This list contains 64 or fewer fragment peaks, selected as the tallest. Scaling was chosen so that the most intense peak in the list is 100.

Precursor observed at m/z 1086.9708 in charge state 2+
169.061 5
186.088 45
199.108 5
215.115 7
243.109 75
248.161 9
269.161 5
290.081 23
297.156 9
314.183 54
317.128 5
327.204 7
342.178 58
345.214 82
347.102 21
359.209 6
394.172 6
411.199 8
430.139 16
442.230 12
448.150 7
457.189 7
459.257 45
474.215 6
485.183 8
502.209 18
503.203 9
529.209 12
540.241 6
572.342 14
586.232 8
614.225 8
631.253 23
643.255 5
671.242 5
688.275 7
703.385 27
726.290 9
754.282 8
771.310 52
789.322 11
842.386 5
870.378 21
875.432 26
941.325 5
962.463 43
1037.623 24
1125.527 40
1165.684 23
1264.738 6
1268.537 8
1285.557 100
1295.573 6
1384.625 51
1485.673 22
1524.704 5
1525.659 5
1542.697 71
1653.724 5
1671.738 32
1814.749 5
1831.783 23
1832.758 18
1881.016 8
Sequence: (+57.02)-AGGVC(+57.02)EGTVC(+57.02)YSGDMLNPTK
Probability correct: 0.60
Alternative assignments: none of these [0.40]
Measured neutral mass: 2171.927 Da
Peak labels:
y2 248.161
y3 345.214
y4 459.257
y5 572.342
y6 703.385
y8 875.432
y9 962.463
y10 1125.527
y11 1285.557
y12 1384.625
y13 1485.673
y14 1542.697
y15 1671.738
y16 1831.783
b2 186.088
b3 243.109
b4 342.178
b5 502.209
b6 631.253
b7 688.275
b8 789.322
y3-H2O 327.204
y4-NH3 442.230
y11-NH3 1268.537
y14-NH3 1525.659
y15-H2O 1653.724
y16-NH3 1814.749
b8-H2O 771.310
b9-H2O 870.378
a3 215.115
a4 314.183
a5 474.215
int PT 199.108
int C(+57.02)E 290.081
int GVC(+57.02) 317.128
int C(+57.02)EG 347.102
int C(+57.02)EGT 448.150

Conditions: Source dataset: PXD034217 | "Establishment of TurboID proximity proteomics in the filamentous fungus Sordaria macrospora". The biological source of the sample is Sordaria macrospora. Mycelium ground in liquid nitrogen, lysed, SDS-denatured; biotinylated proteins enriched on Strep-Tactin Sepharose, short SDS-PAGE, in-gel trypsin digest, C18 StageTips; nanoLC C18 50 cm, Q Exactive HF, HCD, label-free quantification (MaxQuant). Sample details: material: mycelium; medium: Sordaria Westergaard's medium with 50 nM biotin and 40 mg/L arginine; time: 4 days growth; treatment: biotin boost 10 µM, 30 min; extract: biotin affinity purification (Strep-Tactin). Digestion was done with trypsin. Mass spectrometer: Q Exactive HF. The software merged each recognised isotope cluster into one peak at charge 1.